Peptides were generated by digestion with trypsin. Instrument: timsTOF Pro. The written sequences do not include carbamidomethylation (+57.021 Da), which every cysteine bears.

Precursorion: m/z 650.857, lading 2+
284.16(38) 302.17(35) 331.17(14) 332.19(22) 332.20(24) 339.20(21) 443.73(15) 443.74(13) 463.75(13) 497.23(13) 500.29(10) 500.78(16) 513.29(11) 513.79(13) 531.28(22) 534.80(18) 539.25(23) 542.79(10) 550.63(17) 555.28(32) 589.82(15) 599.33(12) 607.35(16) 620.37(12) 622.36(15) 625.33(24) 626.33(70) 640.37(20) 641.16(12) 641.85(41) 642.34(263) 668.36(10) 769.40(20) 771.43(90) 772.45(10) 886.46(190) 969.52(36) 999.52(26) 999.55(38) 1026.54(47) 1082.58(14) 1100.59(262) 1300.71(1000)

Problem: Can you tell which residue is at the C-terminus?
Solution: The residue is lysine (K).

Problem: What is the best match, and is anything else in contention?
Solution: SLTLDKPVDGQK 0.99

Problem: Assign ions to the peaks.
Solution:
- 284.16: b3-H2O+
- 302.17: b3+
- 332.20: y3+
- 443.74: y8++
- 500.29: y9++
- 607.35: y11++
- 625.33: y6-H2O+
- 626.33: y6-NH3+
- 640.37: b6-H2O+
- 641.85: p-H2O++
- 642.34: p-NH3++
- 771.43: y7+
- 886.46: y8+
- 969.52: b9+
- 999.55: y9+
- 1026.54: b10+
- 1082.58: y10-H2O+
- 1100.59: y10+
- 1300.71: p+

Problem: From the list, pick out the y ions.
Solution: y3, y7, y8, y9, y10 and y11.

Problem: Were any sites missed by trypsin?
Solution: None were missed.

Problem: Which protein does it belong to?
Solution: Low-affinity zinc transport protein (CCNA_00323, A0A0H3C3B1), residues 274 to 285.